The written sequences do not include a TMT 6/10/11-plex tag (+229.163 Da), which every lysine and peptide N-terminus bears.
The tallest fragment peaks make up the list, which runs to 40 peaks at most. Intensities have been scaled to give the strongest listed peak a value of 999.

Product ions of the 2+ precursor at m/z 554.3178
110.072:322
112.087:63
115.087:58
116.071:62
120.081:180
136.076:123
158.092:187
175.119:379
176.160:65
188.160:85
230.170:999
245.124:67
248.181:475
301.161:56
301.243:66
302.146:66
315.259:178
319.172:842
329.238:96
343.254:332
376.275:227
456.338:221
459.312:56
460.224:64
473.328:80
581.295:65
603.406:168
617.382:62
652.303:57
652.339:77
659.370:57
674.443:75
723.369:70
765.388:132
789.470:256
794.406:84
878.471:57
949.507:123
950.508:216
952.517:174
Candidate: LIFADGSR
Certainty: very strong
Formula: C47[13C]4H83N12[15N]O14
Calculated mass: 1106.6287 Da
Mass error: -6.9 ppm
Bonds covered: 6 of 7
Taxon: Equus caballus
Peaks accounted for:
- y1 +R, 175.119
- y3 +GS, 319.172
- y6 +FAD, 652.303
- y7 +I, 765.388
- b1 +L, 343.254
- b2 +I, 456.338
- b3 +F, 603.406
- b4 +A, 674.443
- b5 +D, 789.470
- y1-NH3, 158.092
- y2-NH3, 245.124
- y3-H2O, 301.161
- y3-NH3, 302.146
- a1, 315.259
- R-NH3 immonium, 112.087
- F immonium, 120.081
- whole tag, 230.170

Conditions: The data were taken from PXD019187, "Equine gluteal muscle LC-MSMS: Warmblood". Biological source: Equus caballus. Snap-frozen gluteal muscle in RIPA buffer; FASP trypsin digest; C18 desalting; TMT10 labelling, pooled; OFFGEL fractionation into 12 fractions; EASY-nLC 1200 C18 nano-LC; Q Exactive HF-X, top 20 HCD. Conditions of this sample: strain: Warmblood; material: gluteus medius muscle; mixed groups: myofibrillar myopathy and control horses in one TMT10 set; extract: RIPA buffer protein extract, tryptic peptides. The digesting enzyme was trypsin.